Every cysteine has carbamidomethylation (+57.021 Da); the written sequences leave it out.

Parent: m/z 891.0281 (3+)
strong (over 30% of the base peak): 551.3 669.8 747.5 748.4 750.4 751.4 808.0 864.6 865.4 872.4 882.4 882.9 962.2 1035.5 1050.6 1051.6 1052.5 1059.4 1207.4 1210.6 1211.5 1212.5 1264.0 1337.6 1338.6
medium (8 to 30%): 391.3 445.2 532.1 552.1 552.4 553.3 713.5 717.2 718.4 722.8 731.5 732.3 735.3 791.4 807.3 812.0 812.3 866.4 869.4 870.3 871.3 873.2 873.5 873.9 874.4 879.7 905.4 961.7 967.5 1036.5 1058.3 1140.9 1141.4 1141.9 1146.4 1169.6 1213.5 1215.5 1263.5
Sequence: DTHESCAAWTSSGACGENPDFMLK (fairly high)
Formula: C110H163N31O41S3
Theoretical neutral mass: 2670.0785 Da
Precursor error: -6.0 ppm
Protein match: ShKT domain-containing protein (AB1Y20_019790, A0AB34JVN0)
Organism: Prymnesium parvum
Order taken from the database: D1-A8, T10-S11, G13-A14, G16-E17, P19-F21, M22-K24
Fragment assignments:
m/z 391.3: y3
m/z 669.8: y12 2+
m/z 713.5: y13 2+
m/z 731.5: b14 2+
m/z 750.4: y6
m/z 751.4: y6 isotope
m/z 807.3: y15 2+
m/z 864.6: y7
m/z 872.4: b8
m/z 961.7: b18 2+
m/z 1050.6: y9
m/z 1058.3: b9 or b20-H2O 2+
m/z 1140.9: b21 2+
m/z 1210.6: y10
m/z 1338.6: y12

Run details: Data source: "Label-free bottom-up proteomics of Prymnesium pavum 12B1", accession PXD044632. Source species: Prymnesium parvum. Enzymatic digestion was performed using trypsin. Fragmentation was carried out by CID, with Orbitrap Fusion as the instrument. MS2 resolution: low (0.5 m/z tolerance).